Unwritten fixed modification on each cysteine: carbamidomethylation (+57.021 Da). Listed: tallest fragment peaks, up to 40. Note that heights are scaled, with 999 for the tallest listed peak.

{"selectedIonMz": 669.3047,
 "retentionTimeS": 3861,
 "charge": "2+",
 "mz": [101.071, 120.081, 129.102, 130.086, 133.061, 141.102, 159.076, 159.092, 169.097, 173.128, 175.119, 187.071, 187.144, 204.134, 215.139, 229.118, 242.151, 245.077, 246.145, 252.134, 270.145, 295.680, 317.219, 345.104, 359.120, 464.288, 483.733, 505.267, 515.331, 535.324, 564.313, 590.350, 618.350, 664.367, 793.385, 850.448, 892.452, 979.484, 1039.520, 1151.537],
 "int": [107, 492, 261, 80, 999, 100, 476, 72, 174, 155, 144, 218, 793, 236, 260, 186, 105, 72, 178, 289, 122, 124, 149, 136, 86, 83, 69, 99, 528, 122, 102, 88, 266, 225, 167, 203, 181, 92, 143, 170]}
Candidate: DAGDEWEAFLGK
Conf.: very high, 99%
Mods: none | Monoisotopic mass: 1336.5935 Da | Precursor mass error: +1.0 ppm | Intensity explained: 35% | Bonds covered: 8 of 11 | Source protein: Conserved protein (Rv3311, O53362) | Residues: 27-38 | Measured neutral mass: 1336.595 Da
What each peak is: 120.081 (Imm-F), 129.102 (y1-H2O), 130.086 (y1-NH3), 159.076 (a2), 159.092 (Imm-W), 187.071 (b2), 204.134 (y2), 317.219 (y3), 359.120 (b4), 464.288 (y4), 535.324 (y5), 664.367 (y6), 850.448 (y7), 979.484 (y8), 1151.537 (y10)

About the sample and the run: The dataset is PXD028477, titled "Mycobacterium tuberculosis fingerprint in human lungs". The study's record names Homo sapiens and Mycobacterium tuberculosis H37Rv. EBC lyophilised; 35 µg protein in 5% SDS, TCEP/chloroacetamide, S-Trap trypsin digestion; nanoLC C18 50 cm, 60 min gradient, Q Exactive HF-X DDA top12 HCD; Mascot search against human and M. tuberculosis H37Rv. Sample details: material: exhaled breath condensate; extract: total protein, trypsin digest. The proteins were cleaved with trypsin. Spectrometer: Q Exactive HF-X.